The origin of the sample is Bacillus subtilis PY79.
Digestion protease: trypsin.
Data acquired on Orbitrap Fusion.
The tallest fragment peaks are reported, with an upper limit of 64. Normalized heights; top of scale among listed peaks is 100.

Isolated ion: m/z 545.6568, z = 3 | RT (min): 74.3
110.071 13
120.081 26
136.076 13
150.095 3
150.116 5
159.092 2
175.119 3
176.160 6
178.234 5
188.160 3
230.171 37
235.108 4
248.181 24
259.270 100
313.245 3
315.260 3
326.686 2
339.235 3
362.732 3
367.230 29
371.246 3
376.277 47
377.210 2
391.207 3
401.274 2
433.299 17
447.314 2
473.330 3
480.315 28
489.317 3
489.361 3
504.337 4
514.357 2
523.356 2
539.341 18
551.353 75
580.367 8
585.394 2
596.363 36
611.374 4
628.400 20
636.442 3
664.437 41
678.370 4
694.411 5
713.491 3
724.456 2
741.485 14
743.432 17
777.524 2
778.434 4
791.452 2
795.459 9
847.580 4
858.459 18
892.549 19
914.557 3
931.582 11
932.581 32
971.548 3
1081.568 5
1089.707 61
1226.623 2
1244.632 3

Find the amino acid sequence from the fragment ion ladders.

With m/z 545.6568 and charge 3+, the precursor has a neutral mass of 1633.949 Da.

y series, read from the C-terminus, starting from water plus a proton (19.018):
y1 376.277: +357.259 = K(+229.16)
y2 539.341: +163.064 = Y
y3 596.363: +57.022 = G
y4 743.432: +147.069 = F
y5 858.459: +115.027 = D
y6 971.548: +113.089 = L/I
Subtract the last y ion from the whole peptide (MH+): 663.41 = an open gap

b ladder as read from the N-terminus, with a proton (1.007) as the base:
b1 367.230: +366.223 = H with the terminal +229.16
b2 480.315: +113.085 = L/I
b3 551.353: +71.038 = A
b4 664.437: +113.084 = L/I
b5 777.524: +113.087 = L/I
b6 892.549: +115.025 = D

The peptide matched here is [TMT6plex]-HIALIDFGYK[TMT6plex]; its mass is calculated as 1633.960 Da. The mass differences alone cannot distinguish L from I.

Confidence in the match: 90%
Peak identities: 551.353 b3; 376.277 y1; 664.437 b4; 230.171 cleaved tag; 596.363 y3; 367.230 b1; 480.315 b2; 120.081 F immonium; 892.549 b6; 539.341 y2; 858.459 y5; 743.432 y4; 136.076 Y immonium; 110.071 H immonium; 636.442 a4; 339.235 a1; 971.548 y6; 777.524 b5; 523.356 a3